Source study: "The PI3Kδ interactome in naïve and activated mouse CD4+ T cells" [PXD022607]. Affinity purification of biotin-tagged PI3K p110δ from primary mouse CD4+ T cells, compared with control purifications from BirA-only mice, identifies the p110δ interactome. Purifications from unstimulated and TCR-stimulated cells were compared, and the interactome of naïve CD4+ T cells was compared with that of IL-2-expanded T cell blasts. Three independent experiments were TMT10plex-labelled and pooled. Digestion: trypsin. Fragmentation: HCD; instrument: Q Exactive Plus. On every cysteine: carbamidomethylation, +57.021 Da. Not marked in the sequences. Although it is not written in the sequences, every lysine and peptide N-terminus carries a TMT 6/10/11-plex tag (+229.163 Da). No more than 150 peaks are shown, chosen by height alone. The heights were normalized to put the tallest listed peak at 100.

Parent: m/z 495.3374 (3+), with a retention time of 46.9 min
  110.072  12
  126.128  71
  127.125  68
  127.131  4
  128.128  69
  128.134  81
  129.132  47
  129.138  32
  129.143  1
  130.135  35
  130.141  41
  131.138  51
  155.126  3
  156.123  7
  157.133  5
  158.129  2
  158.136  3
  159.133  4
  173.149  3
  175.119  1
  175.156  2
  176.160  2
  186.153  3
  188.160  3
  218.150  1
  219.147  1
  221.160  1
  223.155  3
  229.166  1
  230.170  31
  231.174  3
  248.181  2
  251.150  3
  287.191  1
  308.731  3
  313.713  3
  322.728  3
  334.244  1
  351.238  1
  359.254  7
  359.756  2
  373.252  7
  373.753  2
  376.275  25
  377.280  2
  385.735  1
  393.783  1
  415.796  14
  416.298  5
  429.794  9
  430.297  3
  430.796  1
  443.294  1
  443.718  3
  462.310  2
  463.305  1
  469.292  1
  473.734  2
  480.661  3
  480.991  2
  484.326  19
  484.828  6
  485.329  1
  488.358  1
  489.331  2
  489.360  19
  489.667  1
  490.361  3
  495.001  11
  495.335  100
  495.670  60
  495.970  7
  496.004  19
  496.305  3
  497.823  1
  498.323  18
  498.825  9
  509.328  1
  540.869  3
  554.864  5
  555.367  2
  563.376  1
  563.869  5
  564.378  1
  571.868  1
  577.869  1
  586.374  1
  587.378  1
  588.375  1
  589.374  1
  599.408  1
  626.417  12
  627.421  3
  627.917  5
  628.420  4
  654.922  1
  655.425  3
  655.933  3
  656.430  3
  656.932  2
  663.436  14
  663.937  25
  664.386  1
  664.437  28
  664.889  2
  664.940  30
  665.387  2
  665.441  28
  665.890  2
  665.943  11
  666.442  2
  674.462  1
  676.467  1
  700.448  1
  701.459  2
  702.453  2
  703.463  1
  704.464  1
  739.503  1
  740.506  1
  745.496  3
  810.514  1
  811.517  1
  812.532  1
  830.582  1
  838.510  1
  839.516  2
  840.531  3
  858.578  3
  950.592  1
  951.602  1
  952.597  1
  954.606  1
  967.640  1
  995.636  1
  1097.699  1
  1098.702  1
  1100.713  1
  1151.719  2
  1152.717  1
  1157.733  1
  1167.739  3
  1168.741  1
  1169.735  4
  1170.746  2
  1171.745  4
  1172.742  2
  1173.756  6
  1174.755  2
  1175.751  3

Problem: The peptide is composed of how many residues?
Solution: 7 amino acid residues.

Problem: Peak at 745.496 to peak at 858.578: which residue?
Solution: Subtraction gives 113.082, which matches the residue mass of leucine or isoleucine (L/I) (113.084).

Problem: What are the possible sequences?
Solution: GKTLHIK
Confidence: very likely

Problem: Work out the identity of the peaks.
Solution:
y1 376.275
y2 489.360
y3 626.417
y3 2+ 313.713
y4 739.503
y6 2+ 599.408
b1 287.191
b2 2+ 322.728
b3 745.496
b3 2+ 373.252
b4 858.578
b4 2+ 429.794
b5 995.636
b5 2+ 498.323
b6 2+ 554.864
a4 830.582
a5 967.640
p-H2O 3+ 489.331
p 3+ 495.335
H immonium 110.072
intact tag 230.170
tag reporter 126.128
tag reporter 127.125
tag reporter 127.131
tag reporter 128.128
tag reporter 128.134
tag reporter 129.132
tag reporter 129.138
tag reporter 129.143
tag reporter 130.135
tag reporter 130.141
tag reporter 131.138
intact tag 13C 231.174
b3 2+ 13C 373.753
y1 13C 377.280
b4 2+ 13C 430.297
b4 2+ 13C2 430.796
p-H2O 3+ 13C 489.667
y2 13C 490.361
p 3+ 13C 495.670
p 3+ 13C2 496.004
b5 2+ 13C 498.825
b6 2+ 13C 555.367
y3 13C 627.421
y4 13C 740.506

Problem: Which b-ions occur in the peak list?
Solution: b1, b2, b3, b4, b5 and b6.

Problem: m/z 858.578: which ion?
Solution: The peak at m/z 858.578 comes from b4, that is, the first 4 residues (GKTL), charge 1+.

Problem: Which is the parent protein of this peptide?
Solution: Pyruvate carboxylase, mitochondrial (Pc, Q05920), residues 1055 to 1061 (other genes whose proteins hold it: 1).